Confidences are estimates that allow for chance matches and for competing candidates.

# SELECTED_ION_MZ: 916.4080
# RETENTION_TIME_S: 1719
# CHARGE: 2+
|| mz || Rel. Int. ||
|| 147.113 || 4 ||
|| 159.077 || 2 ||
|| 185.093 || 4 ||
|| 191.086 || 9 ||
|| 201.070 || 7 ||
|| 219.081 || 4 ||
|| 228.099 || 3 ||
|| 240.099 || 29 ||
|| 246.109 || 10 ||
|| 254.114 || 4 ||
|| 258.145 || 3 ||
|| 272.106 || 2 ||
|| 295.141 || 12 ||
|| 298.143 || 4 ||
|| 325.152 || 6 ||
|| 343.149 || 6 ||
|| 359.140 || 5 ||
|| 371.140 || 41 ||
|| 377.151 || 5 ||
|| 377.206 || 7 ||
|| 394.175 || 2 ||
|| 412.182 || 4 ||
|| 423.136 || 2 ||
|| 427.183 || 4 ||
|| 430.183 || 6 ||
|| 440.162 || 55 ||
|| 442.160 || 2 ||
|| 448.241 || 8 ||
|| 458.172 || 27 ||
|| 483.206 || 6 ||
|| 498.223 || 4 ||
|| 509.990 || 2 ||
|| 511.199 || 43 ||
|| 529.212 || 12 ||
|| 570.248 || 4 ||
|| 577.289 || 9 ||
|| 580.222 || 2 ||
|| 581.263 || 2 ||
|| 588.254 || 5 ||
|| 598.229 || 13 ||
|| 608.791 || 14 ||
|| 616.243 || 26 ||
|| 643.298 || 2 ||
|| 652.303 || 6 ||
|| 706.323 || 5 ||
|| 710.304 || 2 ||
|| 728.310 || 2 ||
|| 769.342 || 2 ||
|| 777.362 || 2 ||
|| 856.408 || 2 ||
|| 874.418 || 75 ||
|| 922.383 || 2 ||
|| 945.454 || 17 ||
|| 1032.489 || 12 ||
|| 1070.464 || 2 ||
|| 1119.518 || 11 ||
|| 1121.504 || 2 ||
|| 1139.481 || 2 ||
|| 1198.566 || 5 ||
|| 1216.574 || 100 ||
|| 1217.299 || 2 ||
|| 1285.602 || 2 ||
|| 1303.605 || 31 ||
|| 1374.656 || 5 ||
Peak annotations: 1216.574 y12, 874.418 y8, 440.162 b4-H2O, 511.199 b5-H2O, 371.140 b3, 1303.605 y13, 240.099 b2, 458.172 b4, 616.243 b6, 945.454 y9, 608.791 y12 2+, 598.229 b6-H2O, 529.212 b5, 1032.489 y10, 1119.518 y11, 246.109 internal-SAS, 577.289 y5, 191.086 internal-MS-CO, 448.241 y4, 201.070 internal-MS-H2O, 377.206 y3, 652.303 y13 2+, 377.151 internal-MSAS, 1198.566 y12-H2O, 706.323 y6, 1374.656 y14, 219.081 internal-MS, 427.183 internal-PAEE, 298.143 internal-PAE, 147.113 y1, 498.223 internal-PAEEA, 185.093 internal-SP, 228.099 internal-SAS-H2O, 258.145 y2-H2O, 159.077 internal-SA, 643.298 y13-H2O 2+, 856.408 y8-H2O, 1285.602 y13-H2O, 777.362 y7
Possible identities:
#1 (-17.03)-QQMSASPSSAPAEEATEK (firm)
Modified residues: cyclisation to pyroglutamate on the N-terminus
Monoisotopic mass: 1830.7942 Da
Error: +4.0 ppm
Matched intensity: 88%
Bond coverage: 15 of 17
Measured neutral mass: 1830.801 Da

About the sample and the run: Sample origin: Homo sapiens. Ion dissociation was performed by HCD.